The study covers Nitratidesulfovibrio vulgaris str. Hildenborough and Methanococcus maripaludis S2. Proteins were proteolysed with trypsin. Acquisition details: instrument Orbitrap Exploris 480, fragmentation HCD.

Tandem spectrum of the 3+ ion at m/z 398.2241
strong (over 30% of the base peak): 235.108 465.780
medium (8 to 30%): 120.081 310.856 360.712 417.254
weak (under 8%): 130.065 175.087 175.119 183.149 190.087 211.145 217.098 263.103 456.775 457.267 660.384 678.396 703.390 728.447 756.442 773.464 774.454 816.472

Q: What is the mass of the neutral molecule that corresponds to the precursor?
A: Take the m/z, subtract 1.00728, multiply what remains by 3, and you get 1191.650 Da.

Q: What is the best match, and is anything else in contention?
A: DFPIFRIER
Conf.: very high

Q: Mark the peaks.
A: 175.119 [y1]; 360.712 [y5^2]; 465.780 [y7^2]; 310.856 [y7^3]; 263.103 [b2]; 703.390 [y5-NH3]; 816.472 [y6-NH3]; 456.775 [y7-H2O^2]; 457.267 [y7-NH3^2]; 235.108 [a2]; 183.149 [int(PI-CO)]; 211.145 [int(PI)]; 756.442 [int(PIFRIE)]; 120.081 [immonium F]